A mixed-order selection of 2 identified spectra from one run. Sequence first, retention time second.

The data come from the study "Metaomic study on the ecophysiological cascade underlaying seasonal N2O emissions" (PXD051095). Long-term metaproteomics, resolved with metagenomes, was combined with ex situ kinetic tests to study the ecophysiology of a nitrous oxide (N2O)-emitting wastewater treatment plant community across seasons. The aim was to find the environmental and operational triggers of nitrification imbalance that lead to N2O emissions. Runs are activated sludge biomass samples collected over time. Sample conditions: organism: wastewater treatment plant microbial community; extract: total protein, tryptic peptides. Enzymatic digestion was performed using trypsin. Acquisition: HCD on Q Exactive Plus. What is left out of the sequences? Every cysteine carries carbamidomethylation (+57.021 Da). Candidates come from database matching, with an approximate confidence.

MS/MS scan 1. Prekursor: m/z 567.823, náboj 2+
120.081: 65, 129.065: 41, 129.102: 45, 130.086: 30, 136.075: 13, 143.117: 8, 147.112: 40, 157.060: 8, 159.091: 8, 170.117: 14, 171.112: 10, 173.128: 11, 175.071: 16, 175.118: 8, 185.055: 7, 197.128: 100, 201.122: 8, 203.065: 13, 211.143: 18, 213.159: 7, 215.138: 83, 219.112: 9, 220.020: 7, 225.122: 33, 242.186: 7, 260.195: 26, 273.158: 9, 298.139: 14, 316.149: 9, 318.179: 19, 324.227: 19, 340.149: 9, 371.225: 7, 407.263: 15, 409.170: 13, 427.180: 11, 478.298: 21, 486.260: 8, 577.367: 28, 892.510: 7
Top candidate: EIDSIVAFLK (confidence 0.99)
Matched peaks:
120.08,imm F
129.10,y1-H2O
130.09,y1-NH3
143.12,int VA-CO
147.11,y1
171.11,int VA
173.13,int SI-CO
175.07,int DS-CO
185.06,int DS-H2O
201.12,int SI
203.07,int DS
213.16,int IV
215.14,a2
219.11,int AF
225.12,b2-H2O
242.19,y2-H2O
260.20,y2
298.14,int IDS-H2O
316.15,int IDS
318.18,int VAF
340.15,b3-H2O
371.23,int SIVA
407.26,y3
427.18,b4-H2O
478.30,y4
577.37,y5
892.51,y8
Elution time: 94.6 minutes

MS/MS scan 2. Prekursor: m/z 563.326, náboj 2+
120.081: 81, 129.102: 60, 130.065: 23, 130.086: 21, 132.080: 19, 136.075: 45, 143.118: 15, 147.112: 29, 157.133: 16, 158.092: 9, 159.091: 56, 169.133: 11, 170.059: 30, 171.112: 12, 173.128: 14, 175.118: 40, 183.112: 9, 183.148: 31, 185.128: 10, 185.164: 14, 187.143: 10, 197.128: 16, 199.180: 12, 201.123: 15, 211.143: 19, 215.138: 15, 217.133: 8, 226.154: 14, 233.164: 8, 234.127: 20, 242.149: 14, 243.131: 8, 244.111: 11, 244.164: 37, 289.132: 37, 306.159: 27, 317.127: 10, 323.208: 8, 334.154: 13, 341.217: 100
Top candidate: WFLQPIPPK (confidence 0.90)
Matched peaks:
120.08,imm F
129.10,y1-H2O
130.09,y1-NH3
147.11,y1
159.09,imm W
226.15,y2-H2O
244.16,y2
306.16,a2
323.21,y3-H2O
334.15,b2
341.22,y3
Elution time: 69.7 minutes